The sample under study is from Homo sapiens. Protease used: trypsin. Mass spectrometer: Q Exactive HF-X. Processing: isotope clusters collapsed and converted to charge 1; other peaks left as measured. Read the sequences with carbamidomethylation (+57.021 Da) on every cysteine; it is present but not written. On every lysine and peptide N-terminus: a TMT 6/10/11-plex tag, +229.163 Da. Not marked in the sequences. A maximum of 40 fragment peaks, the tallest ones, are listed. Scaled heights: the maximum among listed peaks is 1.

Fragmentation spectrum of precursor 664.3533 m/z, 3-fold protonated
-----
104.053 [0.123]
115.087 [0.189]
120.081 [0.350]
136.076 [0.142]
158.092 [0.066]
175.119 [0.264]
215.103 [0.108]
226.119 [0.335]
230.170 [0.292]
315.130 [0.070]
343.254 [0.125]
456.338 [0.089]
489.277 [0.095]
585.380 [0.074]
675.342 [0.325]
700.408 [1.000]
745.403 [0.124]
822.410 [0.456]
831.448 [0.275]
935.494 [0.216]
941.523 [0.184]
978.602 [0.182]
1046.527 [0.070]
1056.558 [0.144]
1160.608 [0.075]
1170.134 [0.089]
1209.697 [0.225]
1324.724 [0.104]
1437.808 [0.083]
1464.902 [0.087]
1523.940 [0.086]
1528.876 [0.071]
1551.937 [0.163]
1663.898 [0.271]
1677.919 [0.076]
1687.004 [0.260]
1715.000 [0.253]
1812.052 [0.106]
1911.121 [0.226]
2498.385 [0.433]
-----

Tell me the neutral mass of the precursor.
(m/z − 1.00728) × 3 = 1990.038 Da.

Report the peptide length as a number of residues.
15 residues.

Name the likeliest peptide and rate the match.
{"LLEDMPQIFGEQVSR": "99%"}

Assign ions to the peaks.
104.053 [imm(M)], 120.081 [imm(F)], 158.092 [y(1)-NH3], 175.119 [y(1)], 226.119 [int(PQ)], 230.170 [tag ion], 315.130 [int(GEQ)], 343.254 [b(1)], 456.338 [b(2)], 489.277 [y(4)], 585.380 [b(3)], 675.342 [y(6)], 700.408 [b(4)], 822.410 [y(7)], 831.448 [b(5)], 935.494 [y(8)], 1046.527 [y(9)-NH3], 1056.558 [b(7)], 1160.608 [y(10)]

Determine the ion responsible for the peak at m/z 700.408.
The signal at m/z 700.408 corresponds to b(4), namely the first 4 residues (LLED), charge 1+.

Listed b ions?
b1, b2, b3, b4, b5 and b7.